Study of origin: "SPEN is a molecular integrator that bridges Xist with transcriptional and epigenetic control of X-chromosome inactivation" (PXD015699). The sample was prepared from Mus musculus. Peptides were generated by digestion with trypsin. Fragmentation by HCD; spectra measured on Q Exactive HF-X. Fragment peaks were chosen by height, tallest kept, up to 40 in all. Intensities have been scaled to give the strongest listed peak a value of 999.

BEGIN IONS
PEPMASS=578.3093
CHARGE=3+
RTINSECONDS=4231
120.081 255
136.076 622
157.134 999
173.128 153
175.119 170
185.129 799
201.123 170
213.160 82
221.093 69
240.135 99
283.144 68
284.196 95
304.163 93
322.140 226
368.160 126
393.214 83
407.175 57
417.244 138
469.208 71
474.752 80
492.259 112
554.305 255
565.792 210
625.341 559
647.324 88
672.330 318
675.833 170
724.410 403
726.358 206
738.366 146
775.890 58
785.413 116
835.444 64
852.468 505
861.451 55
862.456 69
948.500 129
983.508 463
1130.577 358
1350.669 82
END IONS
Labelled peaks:
y6	738.366
y8	948.500
y8++	474.752
b6	672.330
b7	785.413
b7++	393.214
Imm-F	120.081
Call: SRGLEEIPIFDISEK [60%]
Neutral mass: 1731.906 Da
Likely also present: ALVTGYFMQVAHLER, 3+, precursor 578.97. Ions: y1 175.119, b2 185.129, b3 284.196, y2 304.163, y3 417.244, y4 554.305, y5 625.341, y6 724.410, y7 852.468, y8 983.508, y9 1130.577, y11 1350.669